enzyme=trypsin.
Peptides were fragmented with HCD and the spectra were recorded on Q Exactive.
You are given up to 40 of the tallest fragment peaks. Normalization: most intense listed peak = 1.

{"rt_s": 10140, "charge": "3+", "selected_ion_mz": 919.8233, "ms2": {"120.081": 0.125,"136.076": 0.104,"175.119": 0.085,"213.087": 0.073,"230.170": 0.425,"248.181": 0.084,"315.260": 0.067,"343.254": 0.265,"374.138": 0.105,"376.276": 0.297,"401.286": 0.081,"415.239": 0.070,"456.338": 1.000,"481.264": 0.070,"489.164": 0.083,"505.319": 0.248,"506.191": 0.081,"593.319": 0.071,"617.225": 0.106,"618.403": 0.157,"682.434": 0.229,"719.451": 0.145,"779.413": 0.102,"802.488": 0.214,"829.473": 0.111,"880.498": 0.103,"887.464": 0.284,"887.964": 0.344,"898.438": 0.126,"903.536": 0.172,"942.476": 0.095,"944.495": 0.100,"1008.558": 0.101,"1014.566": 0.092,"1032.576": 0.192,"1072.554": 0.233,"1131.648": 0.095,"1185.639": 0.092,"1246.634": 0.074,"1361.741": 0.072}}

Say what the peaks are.
y1 +K[TMT6plex]: 376.276
y2 +E: 505.319
y3 +L: 618.403
y4 +T: 719.451
b1 +[TMT6plex]-L: 343.254
b2 +I: 456.338
b4 +PE: 682.434
b5 +M[Oxidation]: 829.473
b6 +D: 944.495
b7 +Q: 1072.554
b8 +I: 1185.639
y5-H2O: 802.488
y6-CH4SO: 903.536
y7-CH4SO: 1032.576
y8-CH4SO: 1131.648
y10-CH4SO: 1361.741
b6-CH4SO: 880.498
b7-CH4SO: 1008.558
a1: 315.260
int. PEM[Oxidation]: 374.138
int. PEM[Oxidation]D: 489.164
int. PEM[Oxidation]DQ: 617.225
imm(F): 120.081
intact tag: 230.170

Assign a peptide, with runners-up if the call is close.
1. [TMT6plex]-LIPEM[Oxidation]DQIFTEVEM[Oxidation]TTLEK[TMT6plex] - very likely

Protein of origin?
Hypoxia up-regulated protein 1 (HYOU1, Q9Y4L1), residues 841 to 859.

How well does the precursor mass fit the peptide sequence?
The calculated m/z equals 919.8163; accordingly, the error equals +7.6 ppm.